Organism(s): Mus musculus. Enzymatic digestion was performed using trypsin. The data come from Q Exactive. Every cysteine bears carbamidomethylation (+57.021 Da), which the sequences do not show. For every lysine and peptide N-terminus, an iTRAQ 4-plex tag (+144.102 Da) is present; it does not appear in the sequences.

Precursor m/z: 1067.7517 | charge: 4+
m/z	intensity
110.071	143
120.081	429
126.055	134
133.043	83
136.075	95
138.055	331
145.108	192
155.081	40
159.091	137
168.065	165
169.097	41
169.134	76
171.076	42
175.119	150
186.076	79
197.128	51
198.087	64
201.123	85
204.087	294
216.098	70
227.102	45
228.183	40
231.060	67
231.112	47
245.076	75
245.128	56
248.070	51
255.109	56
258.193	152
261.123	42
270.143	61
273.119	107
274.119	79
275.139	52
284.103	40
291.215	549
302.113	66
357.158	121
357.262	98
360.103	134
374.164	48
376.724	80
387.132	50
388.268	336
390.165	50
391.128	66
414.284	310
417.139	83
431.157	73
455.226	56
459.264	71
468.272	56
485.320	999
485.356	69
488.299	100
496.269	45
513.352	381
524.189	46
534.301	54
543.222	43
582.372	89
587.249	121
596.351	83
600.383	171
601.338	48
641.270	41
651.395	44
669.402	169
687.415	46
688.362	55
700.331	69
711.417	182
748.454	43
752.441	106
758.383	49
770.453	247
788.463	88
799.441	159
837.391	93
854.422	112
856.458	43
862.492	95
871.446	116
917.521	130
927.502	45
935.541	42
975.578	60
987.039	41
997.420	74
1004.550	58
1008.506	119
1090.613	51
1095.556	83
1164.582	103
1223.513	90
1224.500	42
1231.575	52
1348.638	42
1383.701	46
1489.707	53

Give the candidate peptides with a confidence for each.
{"LVGVSSTFCSVTGNTVDWDDEFPVCTEIHCPEPPK": "99%"}

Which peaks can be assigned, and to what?
291.215,y(1) +K
388.268,y(2) +P
485.320,y(3) +P
711.417,y(5) +PE
871.446,y(6) +C
1008.506,y(7) +H
854.422,y(13)++
700.331,y(16)+++ +DEF
258.193,b(1) +L
357.262,b(2) +V
414.284,b(3) +G
513.352,b(4) +V
600.383,b(5) +S
687.415,b(6) +S
788.463,b(7) +T
935.541,b(8) +F
1095.556,b(9) +C
596.351,y(4)-H2O
582.372,b(5)-H2O
669.402,b(6)-H2O
770.453,b(7)-H2O
917.521,b(8)-H2O
1164.582,b(10)-H2O
485.356,a(4)
169.134,int PV-CO
197.128,int PV
198.087,int NT-H2O
201.123,int VT
216.098,int NT
227.102,int PE
231.060,int DD
245.076,int DE
245.128,int FP
248.070,int CS
255.109,int TGN-H2O
273.119,int TGN
274.119,int DW-CO
302.113,int DW
357.158,int PVC
360.103,int DDE
374.164,int TGNT
387.132,int CPE
391.128,int CTE
417.139,int DWD
524.189,int HCPE
587.249,int PVCTE
110.071,imm H
120.081,imm F
133.043,imm C(cam)
159.091,imm W
145.108,whole tag